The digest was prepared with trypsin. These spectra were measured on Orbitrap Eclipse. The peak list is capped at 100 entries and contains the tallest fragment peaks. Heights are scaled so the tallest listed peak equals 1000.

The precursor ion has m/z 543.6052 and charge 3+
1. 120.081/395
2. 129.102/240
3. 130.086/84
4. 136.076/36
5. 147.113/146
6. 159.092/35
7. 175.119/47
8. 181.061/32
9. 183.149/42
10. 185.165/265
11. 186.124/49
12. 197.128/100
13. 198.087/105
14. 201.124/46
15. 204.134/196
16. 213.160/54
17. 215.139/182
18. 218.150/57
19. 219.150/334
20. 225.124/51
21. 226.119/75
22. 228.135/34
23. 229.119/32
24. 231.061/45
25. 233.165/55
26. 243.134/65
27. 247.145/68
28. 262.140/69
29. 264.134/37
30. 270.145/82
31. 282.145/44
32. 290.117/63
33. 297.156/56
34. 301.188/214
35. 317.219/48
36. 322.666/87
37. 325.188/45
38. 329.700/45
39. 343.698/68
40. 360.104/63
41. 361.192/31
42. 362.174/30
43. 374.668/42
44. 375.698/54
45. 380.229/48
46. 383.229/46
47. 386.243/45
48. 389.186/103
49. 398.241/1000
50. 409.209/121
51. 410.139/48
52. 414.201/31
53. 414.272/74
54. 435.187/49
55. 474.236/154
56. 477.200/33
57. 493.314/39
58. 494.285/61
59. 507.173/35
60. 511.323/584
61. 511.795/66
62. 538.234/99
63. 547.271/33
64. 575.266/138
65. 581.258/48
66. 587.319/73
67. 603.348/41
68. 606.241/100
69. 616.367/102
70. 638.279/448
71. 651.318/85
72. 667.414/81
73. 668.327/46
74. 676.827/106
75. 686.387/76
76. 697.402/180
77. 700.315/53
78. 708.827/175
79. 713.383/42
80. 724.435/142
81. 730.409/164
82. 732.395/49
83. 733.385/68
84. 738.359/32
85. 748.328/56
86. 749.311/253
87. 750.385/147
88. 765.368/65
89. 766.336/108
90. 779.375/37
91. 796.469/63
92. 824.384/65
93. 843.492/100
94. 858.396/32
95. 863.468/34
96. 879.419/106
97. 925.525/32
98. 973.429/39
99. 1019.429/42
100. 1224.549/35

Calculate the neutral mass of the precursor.
1627.794 Da [(m/z − 1.00728) × 3].

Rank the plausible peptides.
VIKDFM(+15.99)IQGGDFDK [0.99]

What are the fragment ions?
638.279 → y6
120.081 → imm(F)
185.165 → a2
749.311 → y7-NH3
129.102 → y1-H2O
708.827 → y12²⁺
750.385 → b6
147.113 → y1
409.209 → y3
766.336 → y7
879.419 → y8
676.827 → y12-CH4SO²⁺
389.186 → int. M(+15.99)IQ
538.234 → int. KDFM(+15.99)
130.086 → y1-NH3
686.387 → b6-CH4SO
262.140 → y2
765.368 → y13²⁺
748.328 → y7-H2O
213.160 → b2
375.698 → b6²⁺
700.315 → y12-NH3²⁺
410.139 → int. DFM(+15.99)
581.258 → y5
374.668 → y7-H2O²⁺
603.348 → b5
1224.549 → y11-CH4SO
863.468 → b7
Apparently also in the isolation window: FVDDEPTTGGVIPPGK [z=3] - y2 204.134, b2 247.145, y3 301.188, b3 362.174, y4 398.241, b4 477.200, y5 511.323, b5 606.241, y7 667.414, y8 724.435, b10 1019.429